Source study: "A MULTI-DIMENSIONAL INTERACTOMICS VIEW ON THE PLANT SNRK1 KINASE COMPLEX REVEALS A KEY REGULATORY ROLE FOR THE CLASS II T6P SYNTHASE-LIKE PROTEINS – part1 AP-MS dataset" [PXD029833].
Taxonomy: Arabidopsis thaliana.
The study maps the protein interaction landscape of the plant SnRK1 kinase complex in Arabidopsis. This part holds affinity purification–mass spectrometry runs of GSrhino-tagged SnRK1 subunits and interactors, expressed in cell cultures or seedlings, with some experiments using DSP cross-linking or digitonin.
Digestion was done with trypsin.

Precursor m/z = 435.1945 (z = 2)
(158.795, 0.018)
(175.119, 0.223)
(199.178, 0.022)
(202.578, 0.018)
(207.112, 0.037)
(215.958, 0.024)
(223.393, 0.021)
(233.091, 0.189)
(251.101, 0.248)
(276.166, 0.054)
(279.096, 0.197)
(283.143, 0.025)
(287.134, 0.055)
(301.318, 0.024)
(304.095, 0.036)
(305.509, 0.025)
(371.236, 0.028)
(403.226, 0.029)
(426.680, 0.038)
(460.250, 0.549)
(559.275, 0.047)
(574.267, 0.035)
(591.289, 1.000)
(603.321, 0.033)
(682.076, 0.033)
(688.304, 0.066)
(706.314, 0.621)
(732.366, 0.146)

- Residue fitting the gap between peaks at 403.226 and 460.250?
  Observed 57.024, residue mass 57.021, matched to glycine (G).

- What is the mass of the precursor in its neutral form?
  Subtract 1.00728 from the m/z and multiply the result by 2: 868.374 Da.

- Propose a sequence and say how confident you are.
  {"YDMGVER": 0.99}

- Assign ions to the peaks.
  175.119  y1
251.101  a2
279.096  b2
287.134  y2-NH3
304.095  int(DMG)
403.226  y3
426.680  p-NH3(2+)
460.250  y4
574.267  y5-NH3
591.289  y5
688.304  y6-H2O
706.314  y6

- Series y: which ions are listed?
  y1, y3, y4, y5 and y6.